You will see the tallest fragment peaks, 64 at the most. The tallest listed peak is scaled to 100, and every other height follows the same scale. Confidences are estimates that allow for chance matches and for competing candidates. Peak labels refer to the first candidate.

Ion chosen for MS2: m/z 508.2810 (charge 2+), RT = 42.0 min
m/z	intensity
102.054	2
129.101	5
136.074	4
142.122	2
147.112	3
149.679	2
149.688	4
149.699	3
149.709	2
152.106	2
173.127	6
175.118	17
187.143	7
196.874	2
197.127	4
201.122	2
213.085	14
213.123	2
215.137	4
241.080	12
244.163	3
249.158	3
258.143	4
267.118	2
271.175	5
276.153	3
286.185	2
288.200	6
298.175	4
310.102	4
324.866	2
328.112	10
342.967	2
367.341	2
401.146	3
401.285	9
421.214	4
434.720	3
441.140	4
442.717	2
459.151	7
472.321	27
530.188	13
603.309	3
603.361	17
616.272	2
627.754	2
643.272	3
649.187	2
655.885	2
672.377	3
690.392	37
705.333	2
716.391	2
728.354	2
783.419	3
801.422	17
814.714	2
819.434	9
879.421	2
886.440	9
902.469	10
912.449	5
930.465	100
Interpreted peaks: 175.118 y1; 187.143 a2; 197.127 b2-H2O; 215.137 b2; 271.175 y2-NH3; 288.200 y2; 298.175 a3; 401.146 internal Q[Ammonia-loss]SMA; 401.285 y3; 472.321 y4; 603.361 y5; 672.377 y6-H2O; 690.392 y6; 728.354 b7; 783.419 y7-H2O; 801.422 y7; 902.469 y8
Best hit: LTQ[Ammonia-loss]SMAIIR (probable, 90%)
PTMs: ammonia loss on Q3 | Formula: C44H78N12O13S | Theoretical neutral mass: 1014.5532 Da | Mass error: -5.7 ppm | Cleavages seen: 8 of 8 | Source protein: Glutathione S-transferase class-mu 26 kDa isozyme (P08515) | Observed mass: 1014.547 Da | Stretches of unproven order: none

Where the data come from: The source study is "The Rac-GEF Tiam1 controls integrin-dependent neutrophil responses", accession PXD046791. Species: Mus musculus. Recorded for this sample: material: neutrophils; treatment: fMLP; bait GST-Rac1-G15A; extract: GST-Rac1-G15A pull-down, high-pH reversed-phase fractions. Enzymatic digestion was performed using trypsin. How were the spectra acquired? On Orbitrap Fusion Lumos, using HCD.